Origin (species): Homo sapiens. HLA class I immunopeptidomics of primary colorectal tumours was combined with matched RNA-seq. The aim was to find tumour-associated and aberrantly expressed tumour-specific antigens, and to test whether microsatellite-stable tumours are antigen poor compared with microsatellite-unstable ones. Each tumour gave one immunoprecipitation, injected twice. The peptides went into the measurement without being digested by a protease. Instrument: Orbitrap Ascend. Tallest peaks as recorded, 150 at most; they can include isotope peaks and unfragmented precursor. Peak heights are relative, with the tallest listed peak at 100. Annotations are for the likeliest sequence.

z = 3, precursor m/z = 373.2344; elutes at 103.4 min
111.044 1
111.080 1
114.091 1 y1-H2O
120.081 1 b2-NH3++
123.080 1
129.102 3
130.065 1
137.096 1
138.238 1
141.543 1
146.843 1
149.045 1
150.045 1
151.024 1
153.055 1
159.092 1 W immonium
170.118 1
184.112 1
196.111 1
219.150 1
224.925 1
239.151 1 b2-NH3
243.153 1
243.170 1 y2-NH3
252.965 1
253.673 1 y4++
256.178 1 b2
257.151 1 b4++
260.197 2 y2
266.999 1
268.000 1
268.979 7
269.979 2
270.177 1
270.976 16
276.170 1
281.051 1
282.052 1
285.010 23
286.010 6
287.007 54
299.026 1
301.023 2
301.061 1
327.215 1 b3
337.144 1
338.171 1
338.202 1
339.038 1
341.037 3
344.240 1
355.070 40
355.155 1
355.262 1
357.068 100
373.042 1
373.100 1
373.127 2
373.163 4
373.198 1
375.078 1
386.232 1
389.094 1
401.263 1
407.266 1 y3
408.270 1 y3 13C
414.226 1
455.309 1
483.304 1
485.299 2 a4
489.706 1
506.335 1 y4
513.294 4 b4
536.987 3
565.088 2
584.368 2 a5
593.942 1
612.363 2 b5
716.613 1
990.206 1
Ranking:
- VRAWVVFKL	0.90
Modifications: none
Elemental formula: C56H88N14O10
Calculated monoisotopic mass: 1116.6808 Da
Mass error: +0.5 ppm
Share of listed intensity explained: 6%
Bonds covered: 6 of 8
Source protein: Delta(24)-sterol reductase (DHCR24, Q15392)
Location: 52-60
Organism: Homo sapiens
Precursor neutral mass: 1116.681 Da
Stretches of unproven order: V1-R2, K8-L9